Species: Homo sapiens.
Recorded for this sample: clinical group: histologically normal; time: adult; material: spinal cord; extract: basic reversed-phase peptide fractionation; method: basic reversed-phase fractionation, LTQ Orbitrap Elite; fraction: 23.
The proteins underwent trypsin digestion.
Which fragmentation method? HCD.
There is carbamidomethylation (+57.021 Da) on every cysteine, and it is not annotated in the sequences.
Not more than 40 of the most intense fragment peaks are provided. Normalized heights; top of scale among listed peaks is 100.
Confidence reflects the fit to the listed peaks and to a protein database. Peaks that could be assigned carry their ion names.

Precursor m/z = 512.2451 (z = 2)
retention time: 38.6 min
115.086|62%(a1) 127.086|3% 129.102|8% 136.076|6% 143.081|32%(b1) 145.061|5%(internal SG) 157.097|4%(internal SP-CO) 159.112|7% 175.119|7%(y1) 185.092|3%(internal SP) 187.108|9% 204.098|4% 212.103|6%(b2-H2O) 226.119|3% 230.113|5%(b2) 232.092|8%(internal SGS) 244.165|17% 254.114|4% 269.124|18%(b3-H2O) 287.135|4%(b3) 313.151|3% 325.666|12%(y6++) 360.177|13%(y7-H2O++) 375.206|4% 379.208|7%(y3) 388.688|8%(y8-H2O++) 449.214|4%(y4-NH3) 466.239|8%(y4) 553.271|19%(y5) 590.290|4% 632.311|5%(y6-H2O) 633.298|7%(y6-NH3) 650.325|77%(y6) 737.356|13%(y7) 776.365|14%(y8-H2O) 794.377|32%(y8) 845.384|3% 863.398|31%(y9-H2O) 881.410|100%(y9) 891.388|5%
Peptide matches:
1. [+43.0058]-VSGSPSSGFR (firm, 99%)
PTMs: carbamylation on the N-terminus | Chemical formula: C42H66N14O16 | Calculated monoisotopic mass: 1022.4781 Da | Precursor mass error: -2.4 ppm | Matched intensity: 86% | Bond coverage: 8 of 9 | From protein: Neurofilament medium polypeptide (NEFM, P07197) | Position in protein: 27-36 | Neutral mass: 1022.476 Da | Order taken from the database: G8-F9